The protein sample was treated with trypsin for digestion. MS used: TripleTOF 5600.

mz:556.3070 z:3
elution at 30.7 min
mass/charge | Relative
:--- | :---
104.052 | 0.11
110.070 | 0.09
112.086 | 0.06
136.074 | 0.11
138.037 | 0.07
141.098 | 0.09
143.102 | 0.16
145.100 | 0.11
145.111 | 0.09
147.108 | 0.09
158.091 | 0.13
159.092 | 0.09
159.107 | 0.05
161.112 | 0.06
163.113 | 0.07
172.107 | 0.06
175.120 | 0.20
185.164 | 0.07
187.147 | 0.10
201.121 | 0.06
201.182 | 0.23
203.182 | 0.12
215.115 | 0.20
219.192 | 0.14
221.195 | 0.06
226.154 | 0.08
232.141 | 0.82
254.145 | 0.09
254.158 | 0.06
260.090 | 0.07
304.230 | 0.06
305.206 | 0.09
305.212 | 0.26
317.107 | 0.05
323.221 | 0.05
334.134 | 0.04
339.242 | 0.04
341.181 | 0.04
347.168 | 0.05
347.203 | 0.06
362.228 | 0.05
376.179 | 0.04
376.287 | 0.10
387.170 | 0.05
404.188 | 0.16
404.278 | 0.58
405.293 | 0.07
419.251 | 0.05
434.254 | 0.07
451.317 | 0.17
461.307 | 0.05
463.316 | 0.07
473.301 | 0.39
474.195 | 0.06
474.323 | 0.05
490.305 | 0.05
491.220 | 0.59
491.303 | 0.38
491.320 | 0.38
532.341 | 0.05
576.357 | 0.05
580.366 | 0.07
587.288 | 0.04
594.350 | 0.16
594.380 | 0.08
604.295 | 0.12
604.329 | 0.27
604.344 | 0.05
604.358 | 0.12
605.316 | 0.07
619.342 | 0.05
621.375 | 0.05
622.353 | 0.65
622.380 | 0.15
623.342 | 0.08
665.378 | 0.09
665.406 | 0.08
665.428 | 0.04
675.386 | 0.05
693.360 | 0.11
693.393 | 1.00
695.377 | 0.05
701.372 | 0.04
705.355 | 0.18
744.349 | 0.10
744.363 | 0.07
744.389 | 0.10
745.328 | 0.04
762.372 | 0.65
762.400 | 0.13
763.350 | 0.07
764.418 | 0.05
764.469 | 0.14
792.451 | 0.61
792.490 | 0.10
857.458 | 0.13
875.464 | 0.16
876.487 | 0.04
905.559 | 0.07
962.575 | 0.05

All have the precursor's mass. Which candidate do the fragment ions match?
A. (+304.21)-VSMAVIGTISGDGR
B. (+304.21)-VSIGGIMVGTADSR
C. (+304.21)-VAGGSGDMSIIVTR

(+304.21)-VSMAVIGTISGDGR, option A. A count of matched b and y ions gives 16 for A, 5 for B and 3 for C.

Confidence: 0.99
Identified fragments: 175.120 is y1, 232.141 is y2, 347.168 is y3, 404.188 is y4, 491.220 is y5, 604.295 is y6, 705.355 is y7, 762.372 is y8, 875.464 is y9, 404.278 is b1, 491.320 is b2, 622.353 is b3, 693.393 is b4, 792.451 is b5, 905.559 is b6, 962.575 is b7, 158.091 is y1-NH3, 215.115 is y2-NH3, 387.170 is y4-NH3, 474.195 is y5-NH3, 587.288 is y6-NH3, 744.363 is y8-H2O, 857.458 is y9-H2O, 473.301 is b2-H2O, 604.344 is b3-H2O, 675.386 is b4-H2O, 376.287 is a1, 463.316 is a2, 594.350 is a3, 764.469 is a5, 260.090 is int SGD, 104.052 is immonium M, 112.086 is immonium R-NH3, 305.212 is cleaved tag